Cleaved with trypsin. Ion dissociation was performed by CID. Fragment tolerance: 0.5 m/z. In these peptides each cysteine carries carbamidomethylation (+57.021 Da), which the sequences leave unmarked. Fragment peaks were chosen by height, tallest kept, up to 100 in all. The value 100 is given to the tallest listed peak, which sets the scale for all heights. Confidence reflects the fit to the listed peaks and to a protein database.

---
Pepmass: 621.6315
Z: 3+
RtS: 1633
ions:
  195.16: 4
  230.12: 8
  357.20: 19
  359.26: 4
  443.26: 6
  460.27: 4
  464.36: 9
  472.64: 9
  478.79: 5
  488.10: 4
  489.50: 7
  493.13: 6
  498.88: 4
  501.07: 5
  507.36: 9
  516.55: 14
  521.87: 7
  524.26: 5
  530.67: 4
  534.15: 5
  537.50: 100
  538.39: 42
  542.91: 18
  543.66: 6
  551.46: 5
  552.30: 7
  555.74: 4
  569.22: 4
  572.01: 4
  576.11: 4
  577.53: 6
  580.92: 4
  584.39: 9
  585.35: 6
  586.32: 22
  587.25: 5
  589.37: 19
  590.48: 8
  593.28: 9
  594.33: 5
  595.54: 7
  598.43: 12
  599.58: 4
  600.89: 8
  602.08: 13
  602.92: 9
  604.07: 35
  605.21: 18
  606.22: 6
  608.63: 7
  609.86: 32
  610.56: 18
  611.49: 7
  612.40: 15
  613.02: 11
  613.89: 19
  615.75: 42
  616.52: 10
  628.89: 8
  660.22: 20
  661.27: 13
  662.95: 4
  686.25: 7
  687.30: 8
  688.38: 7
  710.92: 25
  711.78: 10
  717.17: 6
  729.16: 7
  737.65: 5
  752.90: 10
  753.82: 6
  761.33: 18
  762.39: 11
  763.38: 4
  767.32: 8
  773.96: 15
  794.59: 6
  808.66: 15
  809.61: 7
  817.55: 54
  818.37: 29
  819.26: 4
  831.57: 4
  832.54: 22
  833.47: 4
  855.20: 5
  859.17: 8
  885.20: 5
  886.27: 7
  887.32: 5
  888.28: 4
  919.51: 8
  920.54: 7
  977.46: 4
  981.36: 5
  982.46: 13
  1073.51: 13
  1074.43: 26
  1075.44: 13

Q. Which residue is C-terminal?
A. K = lysine.

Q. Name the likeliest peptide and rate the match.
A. TQEENRDASATAEALEK (99%)

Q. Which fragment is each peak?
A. 230.12 b2, 472.64 b8(2+), 488.10 b4, 507.36 b9-18(2+), 516.55 b9(2+), 542.91 b10-18(2+), 589.37 y5, 590.48 y5 isotope, 593.28 b11-18(2+), 602.08 b5, 615.75 p-18(3+), 628.89 b12-18(2+), 660.22 y6, 752.90 y14(2+), 761.33 y7, 762.39 y7 isotope, 817.55 y15(2+), 832.54 y8, 833.47 y8 isotope, 919.51 y9

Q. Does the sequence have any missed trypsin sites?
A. The number of missed sites is 1: after R6.